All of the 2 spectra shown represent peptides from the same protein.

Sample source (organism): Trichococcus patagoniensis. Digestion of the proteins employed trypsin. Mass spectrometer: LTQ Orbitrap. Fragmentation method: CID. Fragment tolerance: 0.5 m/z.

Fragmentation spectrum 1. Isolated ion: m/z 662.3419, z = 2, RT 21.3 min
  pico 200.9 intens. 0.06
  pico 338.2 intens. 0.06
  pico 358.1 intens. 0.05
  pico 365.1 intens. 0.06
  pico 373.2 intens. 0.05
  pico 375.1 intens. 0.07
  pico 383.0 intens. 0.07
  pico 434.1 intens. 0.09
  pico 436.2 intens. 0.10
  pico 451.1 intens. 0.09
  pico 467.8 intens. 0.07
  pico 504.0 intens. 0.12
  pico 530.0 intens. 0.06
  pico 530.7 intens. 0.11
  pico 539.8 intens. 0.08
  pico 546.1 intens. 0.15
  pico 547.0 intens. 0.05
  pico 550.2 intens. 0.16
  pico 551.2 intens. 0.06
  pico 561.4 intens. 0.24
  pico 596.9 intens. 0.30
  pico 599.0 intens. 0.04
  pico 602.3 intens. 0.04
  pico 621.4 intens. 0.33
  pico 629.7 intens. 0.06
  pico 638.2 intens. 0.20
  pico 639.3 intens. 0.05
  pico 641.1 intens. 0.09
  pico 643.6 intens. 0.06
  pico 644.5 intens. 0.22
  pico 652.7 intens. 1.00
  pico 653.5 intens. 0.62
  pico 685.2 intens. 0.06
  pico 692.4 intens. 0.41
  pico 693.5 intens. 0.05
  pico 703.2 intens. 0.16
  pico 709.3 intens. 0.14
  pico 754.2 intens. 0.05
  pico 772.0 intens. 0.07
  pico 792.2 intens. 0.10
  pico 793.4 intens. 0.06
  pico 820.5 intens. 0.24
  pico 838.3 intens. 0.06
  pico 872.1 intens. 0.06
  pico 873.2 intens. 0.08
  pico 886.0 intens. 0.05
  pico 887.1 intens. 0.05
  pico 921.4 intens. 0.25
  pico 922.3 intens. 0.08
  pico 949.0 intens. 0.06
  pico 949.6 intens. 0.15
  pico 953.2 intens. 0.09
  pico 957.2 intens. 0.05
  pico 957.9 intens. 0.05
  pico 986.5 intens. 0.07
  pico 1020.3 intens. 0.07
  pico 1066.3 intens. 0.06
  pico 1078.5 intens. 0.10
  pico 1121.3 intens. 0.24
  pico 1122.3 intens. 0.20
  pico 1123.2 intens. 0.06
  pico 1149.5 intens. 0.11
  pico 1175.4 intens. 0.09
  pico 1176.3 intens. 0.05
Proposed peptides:
  MNEEKAGLLYR: firm
Assigned peaks:
y2 338.2
y3 451.1
y5 621.4
y6 692.4
y7 820.5
y8 949.6
y9 1078.5
y9++ 539.8
y10++ 596.9
b3 375.1
b4 504.0
b6 703.2
b8 873.2
b9 986.5
b10 1149.5
y3-NH3 434.1
b3-NH3 358.1
b6-H2O 685.2
y6 isotope 693.5

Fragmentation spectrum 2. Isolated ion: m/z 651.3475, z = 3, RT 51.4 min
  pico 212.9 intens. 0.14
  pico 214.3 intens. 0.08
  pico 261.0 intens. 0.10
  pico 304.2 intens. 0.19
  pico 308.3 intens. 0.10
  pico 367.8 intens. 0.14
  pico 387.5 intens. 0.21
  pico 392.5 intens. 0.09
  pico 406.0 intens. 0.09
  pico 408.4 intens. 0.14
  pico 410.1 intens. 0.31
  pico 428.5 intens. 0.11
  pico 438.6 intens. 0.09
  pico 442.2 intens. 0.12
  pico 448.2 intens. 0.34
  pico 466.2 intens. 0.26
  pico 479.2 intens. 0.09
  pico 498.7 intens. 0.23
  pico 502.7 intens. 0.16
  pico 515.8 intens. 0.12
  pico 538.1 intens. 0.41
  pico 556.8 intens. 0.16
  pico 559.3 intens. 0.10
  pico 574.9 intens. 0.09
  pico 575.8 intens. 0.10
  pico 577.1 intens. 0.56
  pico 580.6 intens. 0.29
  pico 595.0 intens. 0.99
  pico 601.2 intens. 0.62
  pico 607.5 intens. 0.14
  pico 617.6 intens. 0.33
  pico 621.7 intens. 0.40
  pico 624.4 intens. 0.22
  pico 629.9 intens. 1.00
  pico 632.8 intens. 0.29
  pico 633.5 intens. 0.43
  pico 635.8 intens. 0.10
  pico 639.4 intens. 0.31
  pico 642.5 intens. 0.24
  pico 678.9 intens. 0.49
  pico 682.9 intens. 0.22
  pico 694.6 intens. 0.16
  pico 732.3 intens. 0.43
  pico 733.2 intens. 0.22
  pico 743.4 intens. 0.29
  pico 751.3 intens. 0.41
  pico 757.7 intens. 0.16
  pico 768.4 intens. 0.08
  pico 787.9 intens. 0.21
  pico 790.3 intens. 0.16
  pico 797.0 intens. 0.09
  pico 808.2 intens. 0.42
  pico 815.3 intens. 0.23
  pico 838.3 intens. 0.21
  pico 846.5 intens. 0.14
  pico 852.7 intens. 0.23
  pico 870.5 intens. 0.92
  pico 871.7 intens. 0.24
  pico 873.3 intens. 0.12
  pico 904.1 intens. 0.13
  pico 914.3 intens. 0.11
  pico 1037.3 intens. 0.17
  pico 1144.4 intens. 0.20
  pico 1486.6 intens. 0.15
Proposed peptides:
  LVFEWLKDLGGVEAM[+15.9949]TK: firm
Assigned peaks:
y4 466.2
y5 595.0
y7 751.3
y8 808.2
y12++ 639.4
y13++ 732.3
y14++ 797.0
y15++ 870.5
y15+++ 580.6
b2 212.9
b9 1144.4
b10++ 601.2
b11++ 629.9
b13 1486.6
b15++ 852.7

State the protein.
Phosphoserine aminotransferase (serC, A0A2T5IN74).

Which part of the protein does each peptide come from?
LVFEWLKDLGGVEAMTK (247-263), MNEEKAGLLYR (264-274).

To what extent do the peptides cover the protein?
28 of 361 amino acid residues (8%).